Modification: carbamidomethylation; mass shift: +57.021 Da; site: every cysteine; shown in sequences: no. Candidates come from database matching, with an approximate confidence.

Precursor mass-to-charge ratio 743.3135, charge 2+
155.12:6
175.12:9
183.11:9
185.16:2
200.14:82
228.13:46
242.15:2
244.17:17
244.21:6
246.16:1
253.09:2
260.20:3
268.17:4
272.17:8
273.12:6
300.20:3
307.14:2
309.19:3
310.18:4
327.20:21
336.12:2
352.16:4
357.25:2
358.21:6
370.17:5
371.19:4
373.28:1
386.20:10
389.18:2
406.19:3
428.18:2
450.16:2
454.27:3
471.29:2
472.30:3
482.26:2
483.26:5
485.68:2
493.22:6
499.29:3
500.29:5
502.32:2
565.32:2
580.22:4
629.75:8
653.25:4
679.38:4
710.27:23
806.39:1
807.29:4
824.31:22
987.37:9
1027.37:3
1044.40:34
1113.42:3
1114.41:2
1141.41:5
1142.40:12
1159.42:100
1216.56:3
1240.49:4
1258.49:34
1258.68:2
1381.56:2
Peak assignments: 175.12 y1 | 200.14 a2 | 228.13 b2 | 246.16 y2 | 309.19 b3-18 | 310.18 b3-17 | 327.20 b3 | 336.12 internal-N(deam)GY | 406.19 y3 | 450.16 internal-N(deam)GYN | 485.68 y8-17(2+) | 493.22 y4 | 580.22 y10(2+) | 629.75 y11(2+) | 653.25 y5 | 710.27 y6 | 807.29 y7-17 | 824.31 y7 | 987.37 y8 | 1027.37 y9-17 | 1044.40 y9 | 1141.41 y10-18 | 1142.40 y10-17 | 1159.42 y10 | 1258.49 y11
Possible peptides: {"NLVN(deam)GYNGCSCAR": 0.99}
PTMs: deamidation on N4; Calculated monoisotopic mass: 1484.6136 Da; Precursor error: -0.8 ppm; Matched intensity: 74%; Bonds covered: 11 of 12; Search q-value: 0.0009; Species: Entamoeba histolytica; Precursor neutral mass: 1484.612 Da; Order taken from the database: N1-L2

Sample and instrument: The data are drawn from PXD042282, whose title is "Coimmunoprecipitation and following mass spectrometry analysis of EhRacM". The biological material was derived from Entamoeba histolytica HM-1:IMSS. Sample details: strain: HM-1:IMSS; material: trophozoites; genotype: empty vector (pEhEx-HA mock); treatment: DSP crosslinking; medium: BIS medium; extract: anti-HA co-immunoprecipitation eluate. The enzyme used for digestion was trypsin. The data come from Orbitrap Fusion Lumos.